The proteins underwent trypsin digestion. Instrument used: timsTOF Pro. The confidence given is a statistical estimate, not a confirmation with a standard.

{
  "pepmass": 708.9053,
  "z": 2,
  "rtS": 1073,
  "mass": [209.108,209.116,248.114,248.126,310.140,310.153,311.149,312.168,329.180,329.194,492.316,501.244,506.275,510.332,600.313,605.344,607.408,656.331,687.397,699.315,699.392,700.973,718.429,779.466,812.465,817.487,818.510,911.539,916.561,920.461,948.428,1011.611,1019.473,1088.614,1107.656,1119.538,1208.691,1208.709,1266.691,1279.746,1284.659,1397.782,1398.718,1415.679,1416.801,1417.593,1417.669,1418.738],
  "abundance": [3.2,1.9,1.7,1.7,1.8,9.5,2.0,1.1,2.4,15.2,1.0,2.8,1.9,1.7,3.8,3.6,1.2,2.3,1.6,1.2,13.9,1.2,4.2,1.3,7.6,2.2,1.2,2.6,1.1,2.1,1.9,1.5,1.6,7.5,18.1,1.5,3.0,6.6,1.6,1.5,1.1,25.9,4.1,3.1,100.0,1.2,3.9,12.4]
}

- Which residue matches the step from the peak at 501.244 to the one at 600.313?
  The residue matching the gap of 99.069 is valine (V), residue mass 99.068.

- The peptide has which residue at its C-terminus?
  Arginine, symbol R.

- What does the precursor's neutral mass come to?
  The neutral mass is 1415.796 Da, from (m/z − 1.00728) × 2.

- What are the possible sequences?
  1. HATPVVLVVGDPGR (confident)

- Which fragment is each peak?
  329.194 = y(3) | 501.244 = y(5) | 600.313 = y(6) | 812.465 = y(8) | 911.539 = y(9) | 1107.656 = y(11) | 1279.746 = y(13) | 310.153 = b(3) | 506.275 = b(5) | 605.344 = b(6) | 718.429 = b(7) | 817.487 = b(8) | 916.561 = b(9) | 1088.614 = b(11) | 312.168 = y(3)-17 | 1416.801 = precursor

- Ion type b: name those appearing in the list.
  b3, b5, b6, b7, b8, b9 and b11.